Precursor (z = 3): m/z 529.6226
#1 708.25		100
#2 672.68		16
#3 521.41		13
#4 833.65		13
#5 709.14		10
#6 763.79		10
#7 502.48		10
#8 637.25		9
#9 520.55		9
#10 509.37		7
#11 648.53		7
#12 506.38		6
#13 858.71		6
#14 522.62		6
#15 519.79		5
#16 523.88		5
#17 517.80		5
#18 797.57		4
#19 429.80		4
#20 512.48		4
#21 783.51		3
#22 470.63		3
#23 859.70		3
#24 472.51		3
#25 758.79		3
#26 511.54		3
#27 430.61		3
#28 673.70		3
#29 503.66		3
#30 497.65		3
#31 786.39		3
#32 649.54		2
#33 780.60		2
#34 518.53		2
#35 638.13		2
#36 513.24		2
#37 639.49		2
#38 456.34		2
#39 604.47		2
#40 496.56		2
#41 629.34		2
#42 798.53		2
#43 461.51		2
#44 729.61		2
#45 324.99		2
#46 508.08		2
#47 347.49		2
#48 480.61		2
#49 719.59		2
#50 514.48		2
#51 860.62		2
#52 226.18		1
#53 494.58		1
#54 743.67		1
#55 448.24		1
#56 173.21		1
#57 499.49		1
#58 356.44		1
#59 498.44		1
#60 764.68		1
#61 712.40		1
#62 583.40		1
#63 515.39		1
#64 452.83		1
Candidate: ATAANDGKPLPLYQK
Assignment confidence: 99%
Modified residues: none | Theoretical neutral mass: 1585.8464 Da | Precursor error: -0.3 ppm | Intensity explained: 41% | Backbone bonds with an ion: 4 of 14 | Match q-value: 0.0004 | Measured neutral mass: 1585.846 Da
Fragment matches: y7++ 429.80; y11++ 637.25; y12++ 672.68; y13++ 708.25; y7+ 858.71; y7+ isotope 859.70

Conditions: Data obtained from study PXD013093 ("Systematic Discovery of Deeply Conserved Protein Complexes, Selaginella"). The sample derives from Selaginella moellendorffii. Sample details: run type: fraction series; material: green tissue; extract: native protein extract, size exclusion chromatography; fraction: SEC fraction 06. Peptides were generated by digestion with trypsin. Mass spectrometer: Orbitrap Fusion Lumos. Low-resolution MS/MS; allow 0.5 m/z on fragment masses.